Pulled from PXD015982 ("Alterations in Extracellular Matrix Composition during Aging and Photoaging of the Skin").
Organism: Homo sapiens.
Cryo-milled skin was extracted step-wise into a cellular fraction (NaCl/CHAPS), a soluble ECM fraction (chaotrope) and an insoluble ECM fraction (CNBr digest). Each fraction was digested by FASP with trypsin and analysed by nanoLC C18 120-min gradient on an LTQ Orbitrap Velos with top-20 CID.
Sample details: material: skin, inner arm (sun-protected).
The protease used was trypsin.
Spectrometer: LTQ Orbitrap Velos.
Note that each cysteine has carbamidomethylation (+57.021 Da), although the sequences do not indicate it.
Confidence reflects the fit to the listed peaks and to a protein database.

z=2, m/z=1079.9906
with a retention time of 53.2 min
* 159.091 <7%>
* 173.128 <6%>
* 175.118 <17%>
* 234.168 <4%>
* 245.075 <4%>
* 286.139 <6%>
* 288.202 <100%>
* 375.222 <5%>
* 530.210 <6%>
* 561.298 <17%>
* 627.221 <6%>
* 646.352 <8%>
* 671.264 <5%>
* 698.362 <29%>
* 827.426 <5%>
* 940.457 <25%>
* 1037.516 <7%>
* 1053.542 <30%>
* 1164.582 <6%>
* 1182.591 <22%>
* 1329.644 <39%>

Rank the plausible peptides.
LGDEDNWFEINQHTGDLR
Confidence: confident

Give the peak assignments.
imm W	159.091
y1	175.118
internal-DE	245.075
b3	286.139
y2	288.202
b5	530.210
y5	561.298
b6-NH3	627.221
y6	698.362
y8	940.457
y9	1053.542
y10-H2O	1164.582
y10	1182.591
y11	1329.644

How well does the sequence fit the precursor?
The theoretical m/z is 1079.9931, which gives an error of -2.3 ppm.

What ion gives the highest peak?
m/z 288.202, ion y2, the last 2 residues (LR), charge 1+.

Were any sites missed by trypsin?
There are none.